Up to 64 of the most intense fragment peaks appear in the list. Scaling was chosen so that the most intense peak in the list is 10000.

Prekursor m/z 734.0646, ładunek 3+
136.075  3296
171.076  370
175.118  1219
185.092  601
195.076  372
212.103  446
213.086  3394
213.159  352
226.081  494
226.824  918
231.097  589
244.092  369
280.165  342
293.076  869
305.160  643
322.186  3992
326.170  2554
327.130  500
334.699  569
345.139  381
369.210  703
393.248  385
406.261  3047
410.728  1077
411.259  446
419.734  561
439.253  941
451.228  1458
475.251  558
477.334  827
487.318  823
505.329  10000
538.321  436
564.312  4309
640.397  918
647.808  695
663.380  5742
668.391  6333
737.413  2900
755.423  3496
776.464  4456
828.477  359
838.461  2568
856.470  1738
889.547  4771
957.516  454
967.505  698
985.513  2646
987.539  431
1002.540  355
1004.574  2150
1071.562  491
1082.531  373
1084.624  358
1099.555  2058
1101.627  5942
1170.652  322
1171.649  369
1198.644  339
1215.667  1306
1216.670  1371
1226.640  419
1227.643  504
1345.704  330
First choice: (+304.21)-TVYSTENPDLLVLEFR (0.99)
Modified residues: a TMTpro tag on the N-terminus; Bond coverage: 15 of 15; Observed mass: 2199.172 Da
Fragment ions: 136.08 = Imm-Y, 175.12 = y1, 185.09 = int(PD-CO), 212.10 = int(NP), 213.09 = int(PD), 213.16 = int(LV), 226.08 = int(EN-H2O), 231.10 = int(TE), 244.09 = int(EN), 305.16 = y2-NH3, 322.19 = y2, 326.17 = int(PDL), 327.13 = int(NPD), 345.14 = int(TEN), 406.26 = b1, 439.25 = int(PDLL), 451.23 = y3, 477.33 = a2, 487.32 = b2-H2O, 505.33 = b2, 538.32 = int(PDLLV), 564.31 = y4, 640.40 = a3, 663.38 = y5, 668.39 = b3, 737.41 = b4-H2O, 755.42 = b4, 776.46 = y6, 828.48 = a5, 838.46 = b5-H2O, 856.47 = b5, 889.55 = y7, 957.52 = a6, 967.51 = b6-H2O, 985.51 = b6, 987.54 = y8-NH3, 1004.57 = y8, 1071.56 = a7, 1082.53 = b7-NH3, 1099.56 = b7, 1101.63 = y9, 1198.64 = y10-NH3, 1215.67 = y10, 1216.67 = y10 M+1

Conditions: The proteins had been digested by trypsin. For these measurements the instrument was Orbitrap Fusion Lumos.